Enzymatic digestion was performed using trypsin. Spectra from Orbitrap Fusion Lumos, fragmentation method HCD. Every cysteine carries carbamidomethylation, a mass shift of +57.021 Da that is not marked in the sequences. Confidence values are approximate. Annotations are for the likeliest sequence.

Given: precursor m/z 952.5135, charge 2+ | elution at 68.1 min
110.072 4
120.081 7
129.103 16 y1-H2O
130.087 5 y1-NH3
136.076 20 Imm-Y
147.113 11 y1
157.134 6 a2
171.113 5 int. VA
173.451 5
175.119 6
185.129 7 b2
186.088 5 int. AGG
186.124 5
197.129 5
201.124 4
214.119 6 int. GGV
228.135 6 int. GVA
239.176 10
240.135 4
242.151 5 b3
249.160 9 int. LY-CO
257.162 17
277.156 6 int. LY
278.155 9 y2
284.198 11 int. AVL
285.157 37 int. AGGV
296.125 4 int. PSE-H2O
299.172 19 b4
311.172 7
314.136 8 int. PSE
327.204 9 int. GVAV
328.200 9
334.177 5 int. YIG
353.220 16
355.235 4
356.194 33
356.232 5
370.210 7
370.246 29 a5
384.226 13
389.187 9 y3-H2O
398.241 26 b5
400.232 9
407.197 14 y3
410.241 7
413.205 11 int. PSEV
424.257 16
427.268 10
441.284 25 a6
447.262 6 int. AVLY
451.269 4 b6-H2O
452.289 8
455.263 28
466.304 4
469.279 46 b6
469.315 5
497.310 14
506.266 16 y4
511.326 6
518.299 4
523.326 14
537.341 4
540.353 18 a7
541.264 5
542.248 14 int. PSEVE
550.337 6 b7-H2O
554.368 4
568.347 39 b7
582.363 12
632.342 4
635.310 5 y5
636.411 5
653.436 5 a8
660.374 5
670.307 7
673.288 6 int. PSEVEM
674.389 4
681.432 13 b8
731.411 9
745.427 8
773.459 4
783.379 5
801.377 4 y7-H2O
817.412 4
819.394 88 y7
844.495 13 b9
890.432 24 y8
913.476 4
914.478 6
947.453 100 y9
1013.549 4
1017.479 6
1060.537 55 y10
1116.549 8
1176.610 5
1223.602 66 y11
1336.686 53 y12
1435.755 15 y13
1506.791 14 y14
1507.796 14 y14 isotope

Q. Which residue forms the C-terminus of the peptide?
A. K (lysine).

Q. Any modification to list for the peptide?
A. No, there is none to report.

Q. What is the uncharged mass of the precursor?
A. It comes to 1903.012 Da, via (m/z − 1.00728) × 2.

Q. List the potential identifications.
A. LAGGVAVLYIGAPSEVEMK
P(correct): 99%

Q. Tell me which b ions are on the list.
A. b2, b3, b4, b5, b6, b7, b8 and b9.

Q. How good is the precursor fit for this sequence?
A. Taking 952.5135 as the calculated m/z, the error equals 0.0 ppm.

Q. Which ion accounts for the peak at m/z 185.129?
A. m/z 185.129 is b2: the first 2 residues (LA), charge 1+.

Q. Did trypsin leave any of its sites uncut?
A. No site was missed.